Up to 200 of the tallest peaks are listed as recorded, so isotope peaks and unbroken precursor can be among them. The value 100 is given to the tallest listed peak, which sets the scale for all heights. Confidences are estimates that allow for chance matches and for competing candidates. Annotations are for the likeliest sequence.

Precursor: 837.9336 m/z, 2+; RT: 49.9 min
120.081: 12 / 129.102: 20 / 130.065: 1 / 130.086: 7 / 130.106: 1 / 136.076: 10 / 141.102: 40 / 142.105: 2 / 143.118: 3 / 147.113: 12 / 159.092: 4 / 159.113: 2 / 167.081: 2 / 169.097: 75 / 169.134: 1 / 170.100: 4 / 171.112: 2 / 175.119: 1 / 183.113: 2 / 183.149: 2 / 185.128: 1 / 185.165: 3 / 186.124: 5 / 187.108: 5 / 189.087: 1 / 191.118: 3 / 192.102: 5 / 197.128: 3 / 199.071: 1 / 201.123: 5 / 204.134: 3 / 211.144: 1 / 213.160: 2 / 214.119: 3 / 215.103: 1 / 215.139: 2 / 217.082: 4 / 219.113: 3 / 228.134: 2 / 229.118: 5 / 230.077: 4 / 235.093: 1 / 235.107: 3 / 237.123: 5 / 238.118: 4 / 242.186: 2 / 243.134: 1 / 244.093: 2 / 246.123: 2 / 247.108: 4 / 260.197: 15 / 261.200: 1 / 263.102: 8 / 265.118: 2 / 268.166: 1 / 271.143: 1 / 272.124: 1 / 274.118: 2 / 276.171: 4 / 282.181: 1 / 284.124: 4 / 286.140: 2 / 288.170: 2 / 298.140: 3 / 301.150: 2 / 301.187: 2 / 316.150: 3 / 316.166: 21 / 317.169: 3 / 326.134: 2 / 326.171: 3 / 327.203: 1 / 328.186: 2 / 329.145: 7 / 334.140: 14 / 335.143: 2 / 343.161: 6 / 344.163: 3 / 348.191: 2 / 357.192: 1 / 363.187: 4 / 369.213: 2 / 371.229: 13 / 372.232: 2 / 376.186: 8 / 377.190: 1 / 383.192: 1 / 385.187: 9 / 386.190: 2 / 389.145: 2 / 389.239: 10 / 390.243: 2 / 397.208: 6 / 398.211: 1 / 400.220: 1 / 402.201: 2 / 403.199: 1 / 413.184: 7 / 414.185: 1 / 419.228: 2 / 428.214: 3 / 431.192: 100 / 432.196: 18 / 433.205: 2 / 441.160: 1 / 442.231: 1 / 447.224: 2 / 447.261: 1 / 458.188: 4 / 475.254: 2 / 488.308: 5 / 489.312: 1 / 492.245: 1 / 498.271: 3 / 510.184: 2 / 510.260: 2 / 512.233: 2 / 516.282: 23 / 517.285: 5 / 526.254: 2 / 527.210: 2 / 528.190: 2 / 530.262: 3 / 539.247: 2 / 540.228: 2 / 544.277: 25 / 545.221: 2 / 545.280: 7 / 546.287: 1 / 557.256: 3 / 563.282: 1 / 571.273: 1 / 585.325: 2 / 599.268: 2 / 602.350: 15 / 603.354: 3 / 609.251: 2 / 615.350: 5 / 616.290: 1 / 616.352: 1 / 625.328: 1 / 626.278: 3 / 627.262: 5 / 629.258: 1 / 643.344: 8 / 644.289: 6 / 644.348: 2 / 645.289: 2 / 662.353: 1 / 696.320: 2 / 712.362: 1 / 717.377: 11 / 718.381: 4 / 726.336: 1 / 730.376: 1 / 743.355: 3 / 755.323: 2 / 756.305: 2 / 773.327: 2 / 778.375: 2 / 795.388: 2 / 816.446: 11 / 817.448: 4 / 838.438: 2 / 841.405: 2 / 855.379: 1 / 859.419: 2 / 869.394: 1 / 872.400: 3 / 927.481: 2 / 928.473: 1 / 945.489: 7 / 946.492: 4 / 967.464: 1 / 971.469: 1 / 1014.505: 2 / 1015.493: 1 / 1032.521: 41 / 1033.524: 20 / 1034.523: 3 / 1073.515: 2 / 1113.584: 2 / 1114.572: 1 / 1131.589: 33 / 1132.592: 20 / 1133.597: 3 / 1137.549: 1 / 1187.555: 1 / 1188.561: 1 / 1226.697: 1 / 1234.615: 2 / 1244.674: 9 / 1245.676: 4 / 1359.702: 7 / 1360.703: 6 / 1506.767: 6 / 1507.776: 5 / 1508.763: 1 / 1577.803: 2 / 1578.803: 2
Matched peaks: y1 at 147.113, y2 at 260.197, y3 at 389.239, y4 at 488.308, y5 at 602.350, y6 at 717.377, y7 at 816.446, y8 at 945.489, y9 at 1032.521, y10 at 1131.589, y11 at 1244.674, y12 at 1359.702, y13 at 1506.767, y14 at 1577.803, b2 at 169.097, b3 at 316.166, b4 at 431.192, b5 at 544.277, b6 at 643.344, b7 at 730.376, b8 at 859.419, b10 at 1073.515, b11 at 1187.555, y1-H2O at 129.102, y1-NH3 at 130.086, y2-H2O at 242.186, y3-H2O at 371.229, y5-NH3 at 585.325, y8-H2O at 927.481, y9-H2O at 1014.505, y9-NH3 at 1015.493, y10-H2O at 1113.584, y10-NH3 at 1114.572, b4-H2O at 413.184, b6-H2O at 625.328, b7-H2O at 712.362, b8-H2O at 841.405, a2 at 141.102, a3 at 288.170, a4 at 403.199, a5 at 516.282, a6 at 615.350, internal-VS-CO at 159.113, internal-IV-CO at 185.165, internal-NV-CO at 186.124, internal-VS at 187.108, internal-SE-CO at 189.087, internal-AF-CO at 191.118, internal-SE-H2O at 199.071, internal-DI-CO at 201.123, internal-IV at 213.160, internal-NV at 214.119, internal-VD at 215.103, internal-EL-CO at 215.139, internal-SE at 217.082, internal-AF at 219.113, internal-DI at 229.118, internal-DN at 230.077, internal-FD-CO at 235.107, internal-EL at 243.134, internal-FD at 263.102, internal-VSE-H2O at 298.140, internal-VSE at 316.150, internal-DIV at 328.186, internal-VDN at 329.145, internal-AFD at 334.140, internal-NVE at 343.161, internal-FDI at 376.186, internal-VDNV at 428.214, internal-AFDI at 447.224, internal-EVDN at 458.188, internal-FDIV at 475.254, immonium F at 120.081, y1-H2O isotope at 130.106, a2 isotope at 142.105, b2 isotope at 170.100, y2 isotope at 261.200, b3 isotope at 317.169, internal-AFD isotope at 335.143, y3-H2O isotope at 372.232, internal-FDI isotope at 377.190, y3 isotope at 390.243, b4-H2O isotope at 414.185, b4 isotope at 432.196, y4 isotope at 489.312, a5 isotope at 517.285, b5 isotope at 545.280, b5 2nd isotope at 546.287, y5 isotope at 603.354, a6 isotope at 616.352, b6 isotope at 644.348, y6 isotope at 718.381, y7 isotope at 817.448, y8 isotope at 946.492, y9 isotope at 1033.524, y9 2nd isotope at 1034.523, y10 isotope at 1132.592, y10 2nd isotope at 1133.597, b11 isotope at 1188.561, y11 isotope at 1245.676, y12 isotope at 1360.703, y13 isotope at 1507.776, y14 isotope at 1578.803
Putative IDs:
1) PAFDIVSEVDNVELK	high
Modified residues: none; Calculated mass: 1673.8512 Da; Mass error: +0.9 ppm; Intensity explained: 79%; Bond coverage: 14 of 14; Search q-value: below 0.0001; Protein: Nucleotide-binding protein VSAL_I1728 (VSAL_I1728, B6EN03); Residues: 2-16; Stretches of unproven order: none

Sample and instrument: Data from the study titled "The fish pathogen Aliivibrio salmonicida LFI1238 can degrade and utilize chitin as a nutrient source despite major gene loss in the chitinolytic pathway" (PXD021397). Sample source (organism): Aliivibrio salmonicida LFI1238. The sample: strain: LFI1238; medium: minimal medium with 1% beta-chitin as sole carbon source; time: mid-exponential phase. Enzyme: trypsin. MS instrument: Q Exactive | fragmentation: HCD.